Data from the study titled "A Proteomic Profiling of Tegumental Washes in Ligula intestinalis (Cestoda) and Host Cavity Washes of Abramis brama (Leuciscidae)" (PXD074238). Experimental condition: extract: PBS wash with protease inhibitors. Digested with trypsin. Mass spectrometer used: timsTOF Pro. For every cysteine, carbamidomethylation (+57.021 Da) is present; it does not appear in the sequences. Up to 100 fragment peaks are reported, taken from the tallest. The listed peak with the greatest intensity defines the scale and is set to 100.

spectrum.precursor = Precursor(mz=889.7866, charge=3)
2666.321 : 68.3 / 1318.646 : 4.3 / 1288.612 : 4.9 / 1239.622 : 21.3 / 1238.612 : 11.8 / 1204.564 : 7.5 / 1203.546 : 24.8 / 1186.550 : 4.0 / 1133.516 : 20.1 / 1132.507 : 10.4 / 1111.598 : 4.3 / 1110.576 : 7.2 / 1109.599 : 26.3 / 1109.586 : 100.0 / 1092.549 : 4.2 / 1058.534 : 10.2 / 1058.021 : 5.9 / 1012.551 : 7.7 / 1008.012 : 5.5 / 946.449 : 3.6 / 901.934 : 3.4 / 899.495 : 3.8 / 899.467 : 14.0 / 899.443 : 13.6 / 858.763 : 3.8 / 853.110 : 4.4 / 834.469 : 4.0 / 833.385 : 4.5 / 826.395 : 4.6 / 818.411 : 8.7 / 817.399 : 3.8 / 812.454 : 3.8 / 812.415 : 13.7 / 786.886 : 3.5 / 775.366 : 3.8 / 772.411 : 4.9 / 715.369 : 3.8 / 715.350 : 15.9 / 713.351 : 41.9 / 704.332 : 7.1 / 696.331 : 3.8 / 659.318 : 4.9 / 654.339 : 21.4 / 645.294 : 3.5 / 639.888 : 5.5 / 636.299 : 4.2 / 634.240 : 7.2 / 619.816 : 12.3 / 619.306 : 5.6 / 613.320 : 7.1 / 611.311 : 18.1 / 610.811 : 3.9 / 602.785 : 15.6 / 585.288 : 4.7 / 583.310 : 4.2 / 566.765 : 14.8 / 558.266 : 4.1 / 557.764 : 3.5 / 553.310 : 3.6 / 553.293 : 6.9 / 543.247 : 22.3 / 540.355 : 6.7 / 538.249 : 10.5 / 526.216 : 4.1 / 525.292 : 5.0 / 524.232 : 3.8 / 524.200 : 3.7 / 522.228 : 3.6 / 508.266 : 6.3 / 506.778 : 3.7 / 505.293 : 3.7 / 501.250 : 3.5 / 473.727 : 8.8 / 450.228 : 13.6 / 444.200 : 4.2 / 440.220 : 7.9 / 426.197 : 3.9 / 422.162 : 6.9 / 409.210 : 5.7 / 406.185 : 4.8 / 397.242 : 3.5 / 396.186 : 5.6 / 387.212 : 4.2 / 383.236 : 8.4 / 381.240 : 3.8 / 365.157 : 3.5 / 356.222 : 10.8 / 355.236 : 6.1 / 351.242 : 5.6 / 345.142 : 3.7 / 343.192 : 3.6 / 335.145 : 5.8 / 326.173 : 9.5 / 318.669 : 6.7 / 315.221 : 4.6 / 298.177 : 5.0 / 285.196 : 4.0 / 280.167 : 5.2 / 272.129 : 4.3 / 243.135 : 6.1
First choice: no confident match
Observed mass: 2666.338 Da